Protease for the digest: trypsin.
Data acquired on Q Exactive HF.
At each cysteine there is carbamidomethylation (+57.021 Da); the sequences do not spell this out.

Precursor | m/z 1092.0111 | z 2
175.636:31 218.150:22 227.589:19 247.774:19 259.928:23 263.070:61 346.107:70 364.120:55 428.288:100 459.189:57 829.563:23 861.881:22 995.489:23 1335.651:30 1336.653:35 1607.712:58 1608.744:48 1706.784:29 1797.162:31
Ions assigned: 218.150 [y2 +AK] | 428.288 [y4 +PI] | 1335.651 [y12] | 263.070 [b2 +DM[Oxidation]] | 364.120 [b3 +T] | 346.107 [b3-H2O] | 459.189 [b4-H2O] | 1336.653 [y12 iso1]
Best hit: DM[Oxidation]TIVSNASCTTNCLAPIAK
P(correct): 0.90
Theoretical neutral mass: 2182.0068 Da; Precursor mass error: +0.4 ppm; Share of listed intensity explained: 57%; Protein match: Glyceraldehyde-3-phosphate dehydrogenase (GAPDH, A0A4Y5WRP7); Precursor neutral mass: 2182.008 Da; Residues whose order the peaks leave open: D1-M2, I4-A8, S9-A16, P17-I18, A19-K20